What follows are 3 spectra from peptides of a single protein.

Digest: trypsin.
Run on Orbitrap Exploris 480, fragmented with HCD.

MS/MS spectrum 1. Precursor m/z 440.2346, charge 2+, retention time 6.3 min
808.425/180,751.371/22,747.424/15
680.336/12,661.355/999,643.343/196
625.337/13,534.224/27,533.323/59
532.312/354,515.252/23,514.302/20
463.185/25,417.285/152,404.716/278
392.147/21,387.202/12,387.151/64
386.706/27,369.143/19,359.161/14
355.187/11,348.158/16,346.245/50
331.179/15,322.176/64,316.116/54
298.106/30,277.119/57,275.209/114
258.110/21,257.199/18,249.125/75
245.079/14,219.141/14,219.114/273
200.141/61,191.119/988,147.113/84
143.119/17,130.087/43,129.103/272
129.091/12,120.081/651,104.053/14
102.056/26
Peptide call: AFEDAAKK (near certain, 99%)
Peak labels:
m/z 102.056: imm(E)
m/z 120.081: imm(F)
m/z 129.103: y1-H2O
m/z 130.087: y1-NH3
m/z 147.113: y1
m/z 191.119: a2
m/z 200.141: internal AK
m/z 219.114: b2
m/z 245.079: internal ED
m/z 249.125: internal FE-CO
m/z 257.199: y2-H2O
m/z 258.110: internal DAA
m/z 275.209: y2
m/z 277.119: internal FE
m/z 298.106: internal EDA-H2O
m/z 316.116: internal EDA
m/z 322.176: y6-H2O(2+)
m/z 331.179: y6(2+)
m/z 346.245: y3
m/z 348.158: b3
m/z 387.151: internal EDAA
m/z 392.147: internal FED
m/z 404.716: y7(2+)
m/z 417.285: y4
m/z 463.185: b4
m/z 514.302: y5-H2O
m/z 532.312: y5
m/z 534.224: b5
m/z 643.343: y6-H2O
m/z 661.355: y6
m/z 808.425: y7

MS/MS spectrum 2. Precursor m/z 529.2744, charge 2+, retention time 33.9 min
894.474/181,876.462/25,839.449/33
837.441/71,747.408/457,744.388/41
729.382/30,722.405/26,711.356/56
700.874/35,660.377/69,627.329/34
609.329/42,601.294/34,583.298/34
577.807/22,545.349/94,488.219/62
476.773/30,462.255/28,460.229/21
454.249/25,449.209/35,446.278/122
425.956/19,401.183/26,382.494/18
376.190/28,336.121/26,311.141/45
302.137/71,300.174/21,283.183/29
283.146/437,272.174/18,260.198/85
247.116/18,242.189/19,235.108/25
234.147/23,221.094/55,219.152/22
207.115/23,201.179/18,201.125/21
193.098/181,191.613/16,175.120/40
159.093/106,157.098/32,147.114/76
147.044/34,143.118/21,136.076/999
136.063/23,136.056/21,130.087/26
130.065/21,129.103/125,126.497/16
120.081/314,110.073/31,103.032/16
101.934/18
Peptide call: YFSDVWLK (near certain, 99%)
Peak labels:
m/z 120.081: imm(F)
m/z 129.103: y1-H2O
m/z 130.087: y1-NH3
m/z 136.076: imm(Y)
m/z 147.114: y1
m/z 159.093: imm(W)
m/z 207.115: internal FS-CO
m/z 235.108: internal FS
m/z 242.189: y2-H2O
m/z 260.198: y2
m/z 283.146: a2
m/z 300.174: internal WL
m/z 302.137: internal SDV
m/z 311.141: b2
m/z 401.183: internal DVW
m/z 446.278: y3
m/z 449.209: internal FSDV
m/z 488.219: internal SDVW
m/z 545.349: y4
m/z 660.377: y5
m/z 747.408: y6
m/z 876.462: y7-H2O
m/z 894.474: y7

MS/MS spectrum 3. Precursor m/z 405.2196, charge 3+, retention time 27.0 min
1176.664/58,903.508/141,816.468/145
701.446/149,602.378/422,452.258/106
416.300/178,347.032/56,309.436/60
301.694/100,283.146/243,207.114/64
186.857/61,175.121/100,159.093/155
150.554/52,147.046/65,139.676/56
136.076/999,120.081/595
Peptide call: YFSDVWLKR (near certain, 99%)
Peak labels:
m/z 120.081: imm(F)
m/z 136.076: imm(Y)
m/z 159.093: imm(W)
m/z 175.121: y1
m/z 283.146: a2
m/z 301.694: y4(2+)
m/z 416.300: y3
m/z 452.258: y7(2+)
m/z 602.378: y4
m/z 701.446: y5
m/z 816.468: y6
m/z 903.508: y7

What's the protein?
Probable membrane transporter protein (C3Y92_03315, A0A4P6HGU7, Solidesulfovibrio carbinolicus).

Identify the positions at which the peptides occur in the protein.
AFEDAAKK (217-224), YFSDVWLK (352-359), YFSDVWLKR (352-360).

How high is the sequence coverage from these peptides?
17 of its 386 residues (4%).